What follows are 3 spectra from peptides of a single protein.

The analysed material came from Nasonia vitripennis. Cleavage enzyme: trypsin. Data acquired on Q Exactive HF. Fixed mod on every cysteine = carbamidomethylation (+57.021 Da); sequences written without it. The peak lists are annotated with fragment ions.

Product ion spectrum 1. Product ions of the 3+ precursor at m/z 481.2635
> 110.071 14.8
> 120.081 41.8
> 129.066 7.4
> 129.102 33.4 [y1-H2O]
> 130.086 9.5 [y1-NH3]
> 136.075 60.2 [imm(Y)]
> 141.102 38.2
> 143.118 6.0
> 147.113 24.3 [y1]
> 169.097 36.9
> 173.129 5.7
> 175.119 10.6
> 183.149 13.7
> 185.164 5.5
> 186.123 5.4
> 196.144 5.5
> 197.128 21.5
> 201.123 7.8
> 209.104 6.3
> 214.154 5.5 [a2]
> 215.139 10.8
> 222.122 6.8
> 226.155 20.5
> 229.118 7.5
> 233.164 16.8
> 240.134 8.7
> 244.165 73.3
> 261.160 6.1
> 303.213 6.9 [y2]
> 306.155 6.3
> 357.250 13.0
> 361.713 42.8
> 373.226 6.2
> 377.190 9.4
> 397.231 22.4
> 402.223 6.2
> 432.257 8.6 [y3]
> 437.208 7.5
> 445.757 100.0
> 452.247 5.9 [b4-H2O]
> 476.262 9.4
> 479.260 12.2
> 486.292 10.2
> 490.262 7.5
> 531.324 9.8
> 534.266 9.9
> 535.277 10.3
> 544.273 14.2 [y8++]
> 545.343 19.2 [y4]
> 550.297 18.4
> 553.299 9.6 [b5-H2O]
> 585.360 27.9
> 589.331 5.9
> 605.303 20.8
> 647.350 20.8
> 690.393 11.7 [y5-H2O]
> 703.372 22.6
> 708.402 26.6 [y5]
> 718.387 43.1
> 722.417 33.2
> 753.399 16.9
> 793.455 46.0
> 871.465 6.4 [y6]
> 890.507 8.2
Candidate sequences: {"QIIDTYYLERK": "99%"}

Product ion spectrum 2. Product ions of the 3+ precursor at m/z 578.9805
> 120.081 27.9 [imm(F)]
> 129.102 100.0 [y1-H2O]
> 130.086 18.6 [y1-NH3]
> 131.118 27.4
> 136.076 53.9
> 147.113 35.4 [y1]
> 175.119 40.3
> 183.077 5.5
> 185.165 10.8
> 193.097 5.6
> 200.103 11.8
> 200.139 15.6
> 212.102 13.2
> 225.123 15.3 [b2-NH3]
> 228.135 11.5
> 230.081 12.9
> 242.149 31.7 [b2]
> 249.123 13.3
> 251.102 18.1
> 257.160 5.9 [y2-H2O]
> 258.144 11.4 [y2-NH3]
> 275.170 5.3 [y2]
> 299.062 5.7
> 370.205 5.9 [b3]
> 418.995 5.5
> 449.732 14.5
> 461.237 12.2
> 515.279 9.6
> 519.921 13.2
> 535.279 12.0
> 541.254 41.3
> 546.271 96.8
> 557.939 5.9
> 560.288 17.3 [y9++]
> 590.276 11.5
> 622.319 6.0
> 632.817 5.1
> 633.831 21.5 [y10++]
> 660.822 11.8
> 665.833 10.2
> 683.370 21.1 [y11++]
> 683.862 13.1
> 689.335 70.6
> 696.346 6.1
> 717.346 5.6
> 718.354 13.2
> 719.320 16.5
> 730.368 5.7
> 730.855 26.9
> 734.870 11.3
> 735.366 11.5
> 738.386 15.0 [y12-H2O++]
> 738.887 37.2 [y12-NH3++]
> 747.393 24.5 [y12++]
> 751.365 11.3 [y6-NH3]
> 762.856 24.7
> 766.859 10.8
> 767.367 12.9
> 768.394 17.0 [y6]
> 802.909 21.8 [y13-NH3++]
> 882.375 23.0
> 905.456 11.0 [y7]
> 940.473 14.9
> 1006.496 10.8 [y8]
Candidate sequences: {"LQQVFLTHHEQVQK": "99%"}

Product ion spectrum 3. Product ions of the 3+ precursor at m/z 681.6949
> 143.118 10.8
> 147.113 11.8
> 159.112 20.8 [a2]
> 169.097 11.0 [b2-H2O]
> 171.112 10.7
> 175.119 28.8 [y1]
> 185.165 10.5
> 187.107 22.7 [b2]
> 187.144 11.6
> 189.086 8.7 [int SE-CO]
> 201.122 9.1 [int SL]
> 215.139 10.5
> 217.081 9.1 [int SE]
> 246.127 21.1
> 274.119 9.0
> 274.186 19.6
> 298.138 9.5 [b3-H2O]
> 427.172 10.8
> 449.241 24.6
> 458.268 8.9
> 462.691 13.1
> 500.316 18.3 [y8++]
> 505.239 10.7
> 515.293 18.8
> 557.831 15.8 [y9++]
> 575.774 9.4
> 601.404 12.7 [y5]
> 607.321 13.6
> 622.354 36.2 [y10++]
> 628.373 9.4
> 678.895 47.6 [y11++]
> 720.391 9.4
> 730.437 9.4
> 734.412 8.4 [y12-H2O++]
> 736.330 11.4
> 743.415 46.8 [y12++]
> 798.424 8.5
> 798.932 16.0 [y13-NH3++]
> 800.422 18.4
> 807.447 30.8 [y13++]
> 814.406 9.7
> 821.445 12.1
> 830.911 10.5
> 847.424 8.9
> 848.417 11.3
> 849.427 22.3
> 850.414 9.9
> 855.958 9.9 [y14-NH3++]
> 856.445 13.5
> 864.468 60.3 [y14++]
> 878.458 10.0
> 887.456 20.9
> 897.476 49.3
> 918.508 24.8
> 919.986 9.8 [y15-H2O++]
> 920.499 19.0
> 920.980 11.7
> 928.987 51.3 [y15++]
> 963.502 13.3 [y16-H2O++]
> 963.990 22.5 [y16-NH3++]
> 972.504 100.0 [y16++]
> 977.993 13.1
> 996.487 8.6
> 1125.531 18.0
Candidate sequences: {"VSENQEIEDRLESLILR": "99%"}

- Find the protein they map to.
  Nuclear cap-binding protein subunit 1 (100113558, A0A7M7H6K6).

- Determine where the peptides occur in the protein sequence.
  VSENQEIEDRLESLILR (23-39), QIIDTYYLERK (323-333), LQQVFLTHHEQVQK (748-761).

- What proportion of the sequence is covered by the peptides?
  Coverage by residue: 42 of 791 (5%).